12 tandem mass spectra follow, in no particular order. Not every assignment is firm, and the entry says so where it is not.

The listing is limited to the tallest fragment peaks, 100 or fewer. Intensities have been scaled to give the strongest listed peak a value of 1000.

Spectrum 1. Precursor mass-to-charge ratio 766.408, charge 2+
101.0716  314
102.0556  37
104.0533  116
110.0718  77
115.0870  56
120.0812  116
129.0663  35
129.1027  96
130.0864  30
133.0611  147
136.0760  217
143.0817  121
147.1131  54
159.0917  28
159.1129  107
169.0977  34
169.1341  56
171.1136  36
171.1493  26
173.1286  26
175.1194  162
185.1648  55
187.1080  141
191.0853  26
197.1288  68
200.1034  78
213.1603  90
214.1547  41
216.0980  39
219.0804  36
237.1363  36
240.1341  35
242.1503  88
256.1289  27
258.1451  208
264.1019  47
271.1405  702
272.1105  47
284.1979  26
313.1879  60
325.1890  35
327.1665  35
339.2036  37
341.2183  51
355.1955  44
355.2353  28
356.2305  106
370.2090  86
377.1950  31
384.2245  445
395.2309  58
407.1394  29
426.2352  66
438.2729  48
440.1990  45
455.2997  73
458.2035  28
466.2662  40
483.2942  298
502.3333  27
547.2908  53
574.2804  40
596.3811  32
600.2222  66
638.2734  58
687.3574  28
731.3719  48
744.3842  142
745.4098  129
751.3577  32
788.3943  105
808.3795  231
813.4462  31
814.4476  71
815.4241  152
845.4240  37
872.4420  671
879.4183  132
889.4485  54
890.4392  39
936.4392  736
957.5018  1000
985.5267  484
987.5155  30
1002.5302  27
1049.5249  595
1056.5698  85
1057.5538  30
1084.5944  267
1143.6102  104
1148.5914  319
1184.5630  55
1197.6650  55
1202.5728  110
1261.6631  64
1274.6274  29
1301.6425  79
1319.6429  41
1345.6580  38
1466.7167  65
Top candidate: AAQIVIGAGINM(+15.99)AMR
Match probability: 95%
Mods: oxidation on M12
Backbone bonds with an ion: 11 of 14
From protein: Bifunctional ligase/repressor BirA (birA, P06709)
Cleavage: one end was not made by the enzyme
Peak annotations: y1 175.1194, y3 377.1950, y5 638.2734, y6 751.3577, y7 808.3795, y8 879.4183, y9 936.4392, y10 1049.5249, y11 1148.5914, y12 1261.6631, b2 143.0817, b3 271.1405, b4 384.2245, b5 483.2942, b6 596.3811, y5-CH4SO 574.2804, y6-CH4SO 687.3574, y7-CH4SO 744.3842, y8-CH4SO 815.4241, y9-CH4SO 872.4420, y10-CH4SO 985.5267, y11-CH4SO 1084.5944, b5-NH3 466.2662, a2 115.0870, a4 356.2305, a5 455.2997, IGA internal 242.1503, AQI internal 313.1879, QIV internal 341.2183, immonium Q 101.0716, immonium M 104.0533

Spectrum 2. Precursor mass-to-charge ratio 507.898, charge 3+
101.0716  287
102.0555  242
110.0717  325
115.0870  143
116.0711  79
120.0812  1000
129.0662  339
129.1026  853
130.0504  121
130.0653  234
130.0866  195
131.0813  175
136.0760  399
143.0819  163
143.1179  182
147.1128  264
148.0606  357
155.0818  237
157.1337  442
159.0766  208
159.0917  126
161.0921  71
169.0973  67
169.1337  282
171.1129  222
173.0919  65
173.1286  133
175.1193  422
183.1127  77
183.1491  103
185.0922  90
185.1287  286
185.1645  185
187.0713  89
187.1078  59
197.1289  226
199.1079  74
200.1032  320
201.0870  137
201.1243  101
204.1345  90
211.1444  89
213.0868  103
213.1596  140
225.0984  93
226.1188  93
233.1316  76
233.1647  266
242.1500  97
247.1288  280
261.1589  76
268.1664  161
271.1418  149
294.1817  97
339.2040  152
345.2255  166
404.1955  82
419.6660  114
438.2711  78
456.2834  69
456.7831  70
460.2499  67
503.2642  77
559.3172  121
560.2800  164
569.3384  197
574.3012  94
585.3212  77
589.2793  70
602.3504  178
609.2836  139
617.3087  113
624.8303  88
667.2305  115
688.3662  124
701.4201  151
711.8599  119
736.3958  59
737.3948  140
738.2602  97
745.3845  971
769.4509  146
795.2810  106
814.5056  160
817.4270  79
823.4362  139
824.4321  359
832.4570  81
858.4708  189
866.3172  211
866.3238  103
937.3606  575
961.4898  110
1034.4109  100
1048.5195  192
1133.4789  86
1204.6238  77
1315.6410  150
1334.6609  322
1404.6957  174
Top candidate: AGAAAQGEDAAPVAAVE with an aluminium ion in place of three protons (+23.958 Da) (unlocalised)
Match probability: 90%
Peak annotations: y1 148.0606, y2 247.1288, y6 585.3212, b2 129.0662, b3 200.1032, b4 271.1418, b9 795.2810, b10 866.3238, b11 937.3606, b12 1034.4109, b13 1133.4789, y1-H2O 130.0504, a2 101.0716, immonium E 102.0555

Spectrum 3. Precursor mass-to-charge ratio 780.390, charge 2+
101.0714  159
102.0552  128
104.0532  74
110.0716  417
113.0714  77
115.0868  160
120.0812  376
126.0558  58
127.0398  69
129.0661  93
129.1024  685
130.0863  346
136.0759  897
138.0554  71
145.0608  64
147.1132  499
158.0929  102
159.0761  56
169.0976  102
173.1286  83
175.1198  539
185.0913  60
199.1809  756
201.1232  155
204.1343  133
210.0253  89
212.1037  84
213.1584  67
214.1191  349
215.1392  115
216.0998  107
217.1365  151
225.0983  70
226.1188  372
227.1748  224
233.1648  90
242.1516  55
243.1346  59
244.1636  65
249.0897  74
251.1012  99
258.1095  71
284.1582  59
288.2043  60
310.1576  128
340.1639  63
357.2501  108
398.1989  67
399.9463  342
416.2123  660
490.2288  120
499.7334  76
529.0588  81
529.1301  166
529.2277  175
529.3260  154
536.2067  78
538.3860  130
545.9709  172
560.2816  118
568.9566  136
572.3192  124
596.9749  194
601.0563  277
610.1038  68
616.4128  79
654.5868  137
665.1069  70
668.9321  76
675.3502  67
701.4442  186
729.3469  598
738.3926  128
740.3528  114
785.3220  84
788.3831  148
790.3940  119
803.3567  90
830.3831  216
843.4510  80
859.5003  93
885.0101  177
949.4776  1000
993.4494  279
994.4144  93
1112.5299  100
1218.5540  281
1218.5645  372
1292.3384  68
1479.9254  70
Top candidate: LINPQYTPTDPDGK selected as M+1
Match probability: 95%
Mods: none
Backbone bonds with an ion: 8 of 13
From protein: Pescadillo homolog (Tb09.211.0180, Q38EE3)
Peak annotations: y1 147.1132, y2 204.1343, y4 416.2123, y7 729.3469, y8 830.3831, y9 993.4494, y11 1218.5645, b2 227.1748, y1-H2O 129.1024, y1-NH3 130.0863, y4-H2O 398.1989, a2 199.1809, NPQ internal 340.1639, PQYT internal 490.2288, immonium Q 101.0714, immonium Y 136.0759

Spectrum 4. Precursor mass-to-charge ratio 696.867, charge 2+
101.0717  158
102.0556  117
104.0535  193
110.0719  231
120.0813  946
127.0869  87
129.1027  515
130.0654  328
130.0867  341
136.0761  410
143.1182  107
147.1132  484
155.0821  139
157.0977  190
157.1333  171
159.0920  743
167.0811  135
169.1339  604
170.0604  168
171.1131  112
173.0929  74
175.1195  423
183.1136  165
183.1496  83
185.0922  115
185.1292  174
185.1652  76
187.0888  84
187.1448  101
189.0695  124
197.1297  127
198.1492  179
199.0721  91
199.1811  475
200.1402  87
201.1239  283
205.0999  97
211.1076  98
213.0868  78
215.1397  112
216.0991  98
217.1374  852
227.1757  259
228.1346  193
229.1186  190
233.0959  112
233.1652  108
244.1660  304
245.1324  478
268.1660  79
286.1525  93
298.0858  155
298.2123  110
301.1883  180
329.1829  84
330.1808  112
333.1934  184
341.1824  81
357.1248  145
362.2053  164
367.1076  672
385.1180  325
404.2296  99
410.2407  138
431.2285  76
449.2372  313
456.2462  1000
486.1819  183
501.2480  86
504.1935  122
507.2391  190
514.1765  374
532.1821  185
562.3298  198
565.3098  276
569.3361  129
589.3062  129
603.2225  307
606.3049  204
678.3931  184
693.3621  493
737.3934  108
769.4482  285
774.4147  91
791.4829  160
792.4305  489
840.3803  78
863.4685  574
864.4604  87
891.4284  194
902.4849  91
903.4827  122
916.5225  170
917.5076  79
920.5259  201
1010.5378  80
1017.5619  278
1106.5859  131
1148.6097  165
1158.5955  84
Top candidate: IMMTFSIIPS(+27.99)PK
Match probability: 90%
Mods: formylation on S10
Backbone bonds with an ion: 8 of 11
From protein: Tubulin beta chain (TB927.1.2330, Q4GYY6)
Peak annotations: y1 147.1132, y2 244.1660, y4 456.2462, y5 569.3361, y7 769.4482, y8 916.5225, y9 1017.5619, y10 1148.6097, b2 245.1324, y1-H2O 129.1027, y1-NH3 130.0867, y3-H2O 341.1824, a2 217.1374, TFSI internal 449.2372, immonium M 104.0535, immonium F 120.0813

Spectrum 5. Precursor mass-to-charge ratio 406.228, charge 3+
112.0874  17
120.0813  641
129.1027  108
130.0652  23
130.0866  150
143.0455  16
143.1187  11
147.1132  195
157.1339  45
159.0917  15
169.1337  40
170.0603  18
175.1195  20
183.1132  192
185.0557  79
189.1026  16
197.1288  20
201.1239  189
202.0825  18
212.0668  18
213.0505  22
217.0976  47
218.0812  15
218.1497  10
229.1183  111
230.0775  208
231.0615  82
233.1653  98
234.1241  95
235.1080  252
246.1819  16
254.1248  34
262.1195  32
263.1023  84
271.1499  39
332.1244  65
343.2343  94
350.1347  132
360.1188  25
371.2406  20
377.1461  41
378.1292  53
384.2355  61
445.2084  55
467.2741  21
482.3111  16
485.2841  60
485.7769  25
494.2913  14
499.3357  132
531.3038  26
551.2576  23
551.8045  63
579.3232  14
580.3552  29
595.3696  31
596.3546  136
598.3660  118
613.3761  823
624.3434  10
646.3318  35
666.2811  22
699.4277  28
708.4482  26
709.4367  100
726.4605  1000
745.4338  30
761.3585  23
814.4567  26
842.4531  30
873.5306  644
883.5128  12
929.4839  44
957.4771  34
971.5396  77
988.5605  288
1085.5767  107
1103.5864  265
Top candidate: ISAAARDEALAK selected as M+1
Match probability: 65%
Other contenders: none of these (35%)
Peak annotations: y1 147.1132, y2 218.1497, y5 531.3038, y6 646.3318, y11²⁺ 551.8045, b2 201.1239, y1-H2O 129.1027, y1-NH3 130.0866, y11-NH3 1085.5767, b2-H2O 183.1132, immonium R-NH3 112.0874

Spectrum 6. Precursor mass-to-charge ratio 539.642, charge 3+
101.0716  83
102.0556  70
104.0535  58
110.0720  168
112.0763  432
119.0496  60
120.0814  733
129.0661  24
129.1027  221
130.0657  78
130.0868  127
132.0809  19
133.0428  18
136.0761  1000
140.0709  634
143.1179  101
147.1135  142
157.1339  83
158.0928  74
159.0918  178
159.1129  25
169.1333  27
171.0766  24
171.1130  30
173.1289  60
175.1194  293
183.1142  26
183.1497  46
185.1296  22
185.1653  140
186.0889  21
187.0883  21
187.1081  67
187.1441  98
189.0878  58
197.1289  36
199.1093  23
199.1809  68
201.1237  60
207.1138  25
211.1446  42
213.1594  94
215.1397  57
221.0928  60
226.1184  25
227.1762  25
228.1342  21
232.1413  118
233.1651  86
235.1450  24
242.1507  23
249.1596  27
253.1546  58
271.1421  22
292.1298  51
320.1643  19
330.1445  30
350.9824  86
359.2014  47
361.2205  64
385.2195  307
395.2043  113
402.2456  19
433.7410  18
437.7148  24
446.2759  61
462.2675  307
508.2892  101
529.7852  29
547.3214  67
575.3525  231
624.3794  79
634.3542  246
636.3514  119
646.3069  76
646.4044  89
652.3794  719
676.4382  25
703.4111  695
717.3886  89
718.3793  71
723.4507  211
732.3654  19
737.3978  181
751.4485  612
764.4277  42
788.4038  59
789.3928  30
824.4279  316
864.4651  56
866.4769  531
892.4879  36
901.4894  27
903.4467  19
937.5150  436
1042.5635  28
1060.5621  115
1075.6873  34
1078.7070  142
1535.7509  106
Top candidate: RLDPGLVYGALTSVR
Match probability: 99%
Mods: none
Backbone bonds with an ion: 8 of 14
From protein: Translation initiation factor, putative (Tb05.26K5.1010, Q57ZT3)
Peak annotations: y1 175.1194, y3 361.2205, y4 462.2675, y5 575.3525, y7 703.4111, y8 866.4769, y8²⁺ 433.7410, b3 385.2195, b6 652.3794, b7 751.4485, b10 1042.5635, y1-NH3 158.0928, a7 723.4507, GAL internal 242.1507, YGA internal 292.1298, immonium Y 136.0761

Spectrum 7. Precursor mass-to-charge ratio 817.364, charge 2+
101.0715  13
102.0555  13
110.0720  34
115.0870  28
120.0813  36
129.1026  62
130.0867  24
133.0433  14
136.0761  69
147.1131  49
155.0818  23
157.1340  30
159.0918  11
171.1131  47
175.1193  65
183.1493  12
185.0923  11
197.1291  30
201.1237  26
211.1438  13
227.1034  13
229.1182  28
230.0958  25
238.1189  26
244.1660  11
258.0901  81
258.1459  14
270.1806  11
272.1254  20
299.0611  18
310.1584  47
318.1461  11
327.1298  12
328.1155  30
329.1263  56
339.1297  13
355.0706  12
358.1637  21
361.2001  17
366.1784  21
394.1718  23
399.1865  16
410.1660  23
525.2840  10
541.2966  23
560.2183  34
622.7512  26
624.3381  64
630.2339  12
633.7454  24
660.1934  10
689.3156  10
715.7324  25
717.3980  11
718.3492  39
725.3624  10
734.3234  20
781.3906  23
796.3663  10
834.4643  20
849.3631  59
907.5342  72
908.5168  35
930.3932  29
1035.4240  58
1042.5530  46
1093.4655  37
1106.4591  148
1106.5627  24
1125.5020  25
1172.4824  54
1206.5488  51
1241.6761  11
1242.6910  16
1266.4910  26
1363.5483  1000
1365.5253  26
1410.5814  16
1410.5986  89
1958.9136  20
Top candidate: LGVPC(+57.02)AWDEEEAEK selected as M+1
Match probability: 99%
Mods: carbamidomethylation on C5
Backbone bonds with an ion: 7 of 13
From protein: Uncharacterized protein (TB927.1.3260, Q4GYP7)
Peak annotations: y1 147.1131, y6 734.3234, y8 1035.4240, y9 1106.4591, y10 1266.4910, y10²⁺ 633.7454, y11 1363.5483, b2 171.1131, b3 270.1806, y1-H2O 129.1026, y1-NH3 130.0867, y2-H2O 258.1459, VP internal 197.1291, PC(+57.02)-CO internal 230.0958, PC(+57.02) internal 258.0901, PC(+57.02)A internal 329.1263, PC(+57.02)AWD internal 630.2339, immonium E 102.0555, immonium C(cam) 133.0433, immonium W 159.0918

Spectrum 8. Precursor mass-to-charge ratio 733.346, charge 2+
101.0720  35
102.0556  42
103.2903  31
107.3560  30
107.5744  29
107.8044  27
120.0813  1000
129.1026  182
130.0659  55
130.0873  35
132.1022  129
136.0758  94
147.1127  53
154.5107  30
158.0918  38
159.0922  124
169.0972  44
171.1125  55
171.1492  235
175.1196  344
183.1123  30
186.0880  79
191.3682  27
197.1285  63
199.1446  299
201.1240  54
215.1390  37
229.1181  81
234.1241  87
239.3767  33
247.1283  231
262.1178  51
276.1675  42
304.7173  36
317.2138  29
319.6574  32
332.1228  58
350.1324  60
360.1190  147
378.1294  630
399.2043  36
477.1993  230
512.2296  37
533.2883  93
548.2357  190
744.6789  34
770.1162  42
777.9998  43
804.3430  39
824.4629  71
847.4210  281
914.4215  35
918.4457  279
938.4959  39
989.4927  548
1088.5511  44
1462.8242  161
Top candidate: (+27.99)-DSFVAAWQWATR
Match probability: 55%
Other contenders: DS(+27.99)FVAAWQWATR (30%); none of these (15%)
The fragments leave the site open.
From protein: Elongation factor 2 (Tb10.70.2650, Q38BE4)
Peak annotations, assuming the first: y1 175.1196, y2 276.1675, y4 533.2883, y6 847.4210, y7 918.4457, y8 989.4927, y9 1088.5511, b3 378.1294, b4 477.1993, b5 548.2357, y1-NH3 158.0918, b3-H2O 360.1190, a3 350.1324, VA internal 171.1125, immonium Q 101.0720, immonium F 120.0813, immonium W 159.0922

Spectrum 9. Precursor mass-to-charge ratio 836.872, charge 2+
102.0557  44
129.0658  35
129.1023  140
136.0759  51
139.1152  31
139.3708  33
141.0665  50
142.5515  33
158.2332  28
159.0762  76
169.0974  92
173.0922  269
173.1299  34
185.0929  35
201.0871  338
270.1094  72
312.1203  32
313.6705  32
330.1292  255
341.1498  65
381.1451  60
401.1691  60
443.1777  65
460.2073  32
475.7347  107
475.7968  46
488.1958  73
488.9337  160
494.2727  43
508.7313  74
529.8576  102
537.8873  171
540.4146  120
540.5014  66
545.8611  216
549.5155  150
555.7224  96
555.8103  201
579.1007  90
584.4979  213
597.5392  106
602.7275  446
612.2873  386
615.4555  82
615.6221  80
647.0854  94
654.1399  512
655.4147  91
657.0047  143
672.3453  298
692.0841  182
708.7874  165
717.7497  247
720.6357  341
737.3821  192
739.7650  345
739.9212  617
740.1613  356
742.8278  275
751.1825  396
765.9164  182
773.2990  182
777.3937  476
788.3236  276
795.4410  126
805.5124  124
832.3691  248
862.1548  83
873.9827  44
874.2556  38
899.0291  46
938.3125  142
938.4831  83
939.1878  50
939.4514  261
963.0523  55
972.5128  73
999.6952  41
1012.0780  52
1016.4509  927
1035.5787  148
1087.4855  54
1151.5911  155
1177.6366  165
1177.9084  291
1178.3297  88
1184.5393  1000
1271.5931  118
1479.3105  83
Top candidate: AEEASPAPSPAGESDEK selected as M+1
Match probability: 99%
Mods: none
Backbone bonds with an ion: 8 of 16
From protein: Calpain-like cysteine peptidase, putative cysteine peptidase, Clan CA, family C2, putative (TB927.1.2100, Q4GZ11)
Peak annotations: y8 832.3691, y9²⁺ 460.2073, y10 1016.4509, y10²⁺ 508.7313, y11 1087.4855, y12 1184.5393, y13 1271.5931, b2 201.0871, b3 330.1292, b4 401.1691, b5 488.1958, y1-H2O 129.1023, b3-H2O 312.1203, a2 173.0922, immonium E 102.0557

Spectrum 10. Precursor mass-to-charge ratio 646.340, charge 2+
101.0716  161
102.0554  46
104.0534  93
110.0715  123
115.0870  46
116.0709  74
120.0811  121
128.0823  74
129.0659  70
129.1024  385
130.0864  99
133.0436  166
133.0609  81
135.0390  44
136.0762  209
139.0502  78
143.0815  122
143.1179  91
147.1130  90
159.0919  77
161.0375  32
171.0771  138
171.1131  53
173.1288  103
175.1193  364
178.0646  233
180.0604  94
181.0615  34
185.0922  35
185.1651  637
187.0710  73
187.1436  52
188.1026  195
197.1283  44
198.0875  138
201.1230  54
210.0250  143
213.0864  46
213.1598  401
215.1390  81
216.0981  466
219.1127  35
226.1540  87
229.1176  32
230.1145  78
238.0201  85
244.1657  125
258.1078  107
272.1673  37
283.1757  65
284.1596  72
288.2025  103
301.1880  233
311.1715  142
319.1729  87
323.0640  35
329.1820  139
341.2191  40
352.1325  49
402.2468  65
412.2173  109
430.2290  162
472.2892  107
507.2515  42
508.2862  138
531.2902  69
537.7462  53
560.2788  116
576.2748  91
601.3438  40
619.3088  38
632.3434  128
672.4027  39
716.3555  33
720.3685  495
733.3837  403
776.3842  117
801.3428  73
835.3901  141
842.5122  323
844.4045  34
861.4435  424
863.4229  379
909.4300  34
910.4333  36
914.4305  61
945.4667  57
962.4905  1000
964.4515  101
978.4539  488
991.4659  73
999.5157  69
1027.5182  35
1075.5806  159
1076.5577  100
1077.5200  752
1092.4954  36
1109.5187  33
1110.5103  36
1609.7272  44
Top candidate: IVVDSSLQEGSR selected as M+2
Match probability: 99%
Mods: none
Backbone bonds with an ion: 7 of 11
From protein: Uncharacterized protein (Tb09.211.1290, Q38E26)
Peak annotations: y1 175.1193, y3 319.1729, y5 576.2748, y7 776.3842, y8 863.4229, y9 978.4539, y10 1077.5200, b2 213.1598, a2 185.1651, SLQ-H2O internal 311.1715, SLQ internal 329.1820, immonium Q 101.0716, immonium E 102.0554

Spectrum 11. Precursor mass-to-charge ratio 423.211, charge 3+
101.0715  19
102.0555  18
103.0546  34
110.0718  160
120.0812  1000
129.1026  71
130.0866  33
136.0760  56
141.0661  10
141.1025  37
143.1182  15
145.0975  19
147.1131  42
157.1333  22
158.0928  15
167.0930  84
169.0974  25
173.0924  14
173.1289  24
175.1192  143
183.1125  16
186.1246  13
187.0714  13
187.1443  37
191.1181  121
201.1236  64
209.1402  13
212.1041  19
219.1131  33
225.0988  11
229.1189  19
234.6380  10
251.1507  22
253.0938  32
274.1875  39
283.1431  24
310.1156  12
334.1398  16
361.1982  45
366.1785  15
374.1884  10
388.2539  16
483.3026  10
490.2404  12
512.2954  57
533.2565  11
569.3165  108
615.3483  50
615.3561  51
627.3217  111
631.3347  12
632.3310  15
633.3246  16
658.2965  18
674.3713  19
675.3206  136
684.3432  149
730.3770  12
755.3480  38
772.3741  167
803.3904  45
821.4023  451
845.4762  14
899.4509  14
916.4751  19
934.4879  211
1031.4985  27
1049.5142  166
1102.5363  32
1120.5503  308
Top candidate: FADLHDTH(+57.02)VR
Match probability: 65%
Other contenders: FADLH(+57.02)DTHVR (10%); none of these (25%)
The fragments leave the site open.
Peak annotations, assuming the first: y1 175.1192, y2 274.1875, y3²⁺ 234.6380, y4 569.3165, y5 684.3432, y6 821.4023, y7 934.4879, y8 1049.5142, y9 1120.5503, y9³⁺ 374.1884, b2 219.1131, b3 334.1398, y1-NH3 158.0928, y6-H2O 803.3904, y7-H2O 916.4751, y8-H2O 1031.4985, y9-H2O 1102.5363, a2 191.1181, AD internal 187.0714, DL-CO internal 201.1236, HD-CO internal 225.0988, DL internal 229.1189, LH internal 251.1507, HD internal 253.0938, DLH internal 366.1785, immonium H 110.0718, immonium F 120.0812

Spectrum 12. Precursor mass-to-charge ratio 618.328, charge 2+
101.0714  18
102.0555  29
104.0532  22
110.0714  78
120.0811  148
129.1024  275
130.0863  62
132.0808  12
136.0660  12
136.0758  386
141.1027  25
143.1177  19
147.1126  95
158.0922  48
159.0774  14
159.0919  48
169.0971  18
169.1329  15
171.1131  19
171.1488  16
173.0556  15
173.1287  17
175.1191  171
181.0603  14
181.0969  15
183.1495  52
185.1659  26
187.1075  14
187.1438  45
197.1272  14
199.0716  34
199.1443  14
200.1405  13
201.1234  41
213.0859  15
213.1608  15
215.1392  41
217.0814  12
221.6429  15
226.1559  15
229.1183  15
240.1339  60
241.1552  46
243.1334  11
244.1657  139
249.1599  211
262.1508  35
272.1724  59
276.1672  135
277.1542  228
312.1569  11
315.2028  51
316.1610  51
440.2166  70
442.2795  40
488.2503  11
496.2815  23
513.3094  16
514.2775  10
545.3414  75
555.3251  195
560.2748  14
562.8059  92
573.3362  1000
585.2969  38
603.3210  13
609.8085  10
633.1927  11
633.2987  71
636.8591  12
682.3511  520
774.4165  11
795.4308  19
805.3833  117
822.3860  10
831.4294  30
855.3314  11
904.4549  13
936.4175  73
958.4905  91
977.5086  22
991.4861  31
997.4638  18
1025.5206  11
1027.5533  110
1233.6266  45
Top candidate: YIYLPPPDTR selected as M+1
Match probability: 99%
Mods: none
Backbone bonds with an ion: 7 of 9
From protein: ATP-dependent DEAD/H RNA helicase, putative (Tb03.48O8.220, Q582X2)
Peak annotations: y1 175.1191, y2 276.1672, y4 488.2503, y5 585.2969, y6 682.3511, y7 795.4308, y8 958.4905, b2 277.1542, b3 440.2166, y1-NH3 158.0922, a2 249.1599, immonium Y 136.0758

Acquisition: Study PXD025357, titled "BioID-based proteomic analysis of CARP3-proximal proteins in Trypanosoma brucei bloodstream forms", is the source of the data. Organism(s): Trypanosoma brucei. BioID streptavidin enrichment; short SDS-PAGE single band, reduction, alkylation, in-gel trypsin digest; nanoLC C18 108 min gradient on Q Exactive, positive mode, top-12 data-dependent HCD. Proteolysis was carried out with trypsin. The mass spectrometer was Q Exactive. Peaks come from MaxQuant's processed lists, in which most multiply charged fragments are given as 1+.